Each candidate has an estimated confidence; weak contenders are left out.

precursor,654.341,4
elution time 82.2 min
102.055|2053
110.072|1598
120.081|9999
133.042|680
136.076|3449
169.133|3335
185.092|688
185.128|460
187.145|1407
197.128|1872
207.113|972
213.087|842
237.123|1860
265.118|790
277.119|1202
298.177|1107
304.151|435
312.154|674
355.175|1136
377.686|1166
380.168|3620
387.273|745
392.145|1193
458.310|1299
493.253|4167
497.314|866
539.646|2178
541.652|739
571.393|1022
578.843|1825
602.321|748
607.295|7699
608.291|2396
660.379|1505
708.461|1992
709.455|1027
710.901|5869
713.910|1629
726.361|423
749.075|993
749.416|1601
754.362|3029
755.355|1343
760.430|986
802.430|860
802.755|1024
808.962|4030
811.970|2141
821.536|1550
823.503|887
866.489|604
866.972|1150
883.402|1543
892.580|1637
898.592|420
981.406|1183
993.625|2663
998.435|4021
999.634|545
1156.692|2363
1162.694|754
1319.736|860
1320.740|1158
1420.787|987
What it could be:
- HGANLNFEDPVTYYTALHIAVLR (0.99)
Mods: none | Elemental formula: C120H180N32O34 | Theoretical neutral mass: 2613.3340 Da | Bond coverage: 17 of 22 | Species: Homo sapiens | Stretches of unproven order: H1-N4, V21-R23
Labelled peaks:
- y3, 387.273
- y4, 458.310
- y5, 571.393
- y6, 708.461
- y7, 821.536
- y8, 892.580
- y9, 993.625
- y9^2, 497.314
- y10, 1156.692
- y10^2, 578.843
- y11, 1319.736
- y11^2, 660.379
- y12, 1420.787
- y12^2, 710.901
- y13^2, 760.430
- y14^2, 808.962
- y14^3, 539.646
- b4, 380.168
- b5, 493.253
- b6, 607.295
- b6^2, 304.151
- b7, 754.362
- b7^2, 377.686
- b8, 883.402
- b9, 998.435
- b9-NH3, 981.406
- int(PV-CO), 169.133
- int(DP-CO), 185.092
- int(AL), 185.128
- int(PV), 197.128
- int(DP), 213.087
- int(TY-CO), 237.123
- int(TY), 265.118
- int(FE), 277.119
- int(PVT), 298.177
- int(DPV), 312.154
- int(FED), 392.145
- Imm-E, 102.055
- Imm-H, 110.072
- Imm-F, 120.081
- Imm-Y, 136.076
- y11 M+1, 1320.740

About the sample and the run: Species: Homo sapiens. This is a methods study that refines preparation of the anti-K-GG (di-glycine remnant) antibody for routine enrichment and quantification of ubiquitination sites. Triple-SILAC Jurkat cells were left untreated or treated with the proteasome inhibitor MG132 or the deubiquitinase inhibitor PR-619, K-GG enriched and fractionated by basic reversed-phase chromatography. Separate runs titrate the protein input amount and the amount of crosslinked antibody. The sample: strain: Jurkat; extract: K-GG peptide immunoprecipitation; method: SILAC triple labelling (light/medium/heavy), basic reversed-phase fractionation; fraction: basic reversed-phase fraction 6. Digestion protease: trypsin. How were the ions fragmented? By HCD.